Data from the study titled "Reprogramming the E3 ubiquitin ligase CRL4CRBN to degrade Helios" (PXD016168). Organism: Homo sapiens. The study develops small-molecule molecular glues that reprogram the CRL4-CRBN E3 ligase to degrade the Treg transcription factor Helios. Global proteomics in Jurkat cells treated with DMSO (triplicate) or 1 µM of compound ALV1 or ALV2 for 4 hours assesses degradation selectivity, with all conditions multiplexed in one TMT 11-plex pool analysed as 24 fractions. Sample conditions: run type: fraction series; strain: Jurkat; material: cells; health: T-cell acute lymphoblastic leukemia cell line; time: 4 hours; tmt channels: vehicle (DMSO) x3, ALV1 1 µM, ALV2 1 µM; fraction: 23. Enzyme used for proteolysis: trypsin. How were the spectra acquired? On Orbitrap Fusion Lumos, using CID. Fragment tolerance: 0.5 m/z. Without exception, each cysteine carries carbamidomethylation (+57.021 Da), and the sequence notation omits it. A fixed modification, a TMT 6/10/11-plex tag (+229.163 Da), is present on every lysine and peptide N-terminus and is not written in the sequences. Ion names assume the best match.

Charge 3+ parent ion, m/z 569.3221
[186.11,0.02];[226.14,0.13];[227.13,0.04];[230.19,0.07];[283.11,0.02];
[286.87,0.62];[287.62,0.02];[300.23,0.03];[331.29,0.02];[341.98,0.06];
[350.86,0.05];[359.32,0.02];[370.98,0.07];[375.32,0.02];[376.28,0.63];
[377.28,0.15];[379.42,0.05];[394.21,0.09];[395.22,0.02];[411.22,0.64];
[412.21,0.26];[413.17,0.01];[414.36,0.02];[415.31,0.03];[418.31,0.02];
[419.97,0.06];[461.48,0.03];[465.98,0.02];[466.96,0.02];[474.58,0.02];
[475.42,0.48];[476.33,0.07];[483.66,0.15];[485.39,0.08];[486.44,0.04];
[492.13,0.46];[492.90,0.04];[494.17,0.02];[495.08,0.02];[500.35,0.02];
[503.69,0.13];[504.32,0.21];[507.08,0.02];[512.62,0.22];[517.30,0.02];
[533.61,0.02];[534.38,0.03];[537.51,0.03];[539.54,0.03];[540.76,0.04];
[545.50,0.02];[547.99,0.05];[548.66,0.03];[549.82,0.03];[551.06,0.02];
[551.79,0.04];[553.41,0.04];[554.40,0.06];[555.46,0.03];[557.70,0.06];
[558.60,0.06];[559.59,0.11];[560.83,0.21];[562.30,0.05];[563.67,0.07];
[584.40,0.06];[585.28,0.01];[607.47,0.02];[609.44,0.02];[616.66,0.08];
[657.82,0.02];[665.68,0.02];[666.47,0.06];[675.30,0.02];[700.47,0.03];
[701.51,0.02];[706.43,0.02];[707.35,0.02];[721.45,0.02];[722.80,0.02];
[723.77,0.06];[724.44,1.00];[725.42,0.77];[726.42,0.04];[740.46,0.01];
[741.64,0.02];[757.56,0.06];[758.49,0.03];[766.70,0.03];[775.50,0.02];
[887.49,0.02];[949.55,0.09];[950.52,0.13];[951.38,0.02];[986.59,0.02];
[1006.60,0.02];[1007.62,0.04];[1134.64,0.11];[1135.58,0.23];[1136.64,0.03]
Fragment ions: y1 +K at 376.28, y2 +V at 475.42, y3^2 +P at 286.87, y4 +Q at 700.47, y5 +G at 757.56, y5^2 at 379.42, y7^2 +PQ at 492.13, b4 at 724.44, b5^2 +P at 411.22, b6 +Q at 949.55, b7 +G at 1006.60, b7^2 at 503.69, b8 +Q at 1134.64, b9^2 +P at 616.66, y3-18 at 554.40, b4-18 at 706.43, y1+i at 377.28, y2+i at 476.33, y4+i at 701.51, y5+i at 758.49
Best hit: TETYPQGQPVK
Confidence in the match: confident, 99%
PTMs: only the fixed ones
Elemental formula: C71[13C]8H126N16[15N]2O23
Share of listed intensity explained: 50%
Cleavages seen: 7 of 10
Neutral mass: 1704.944 Da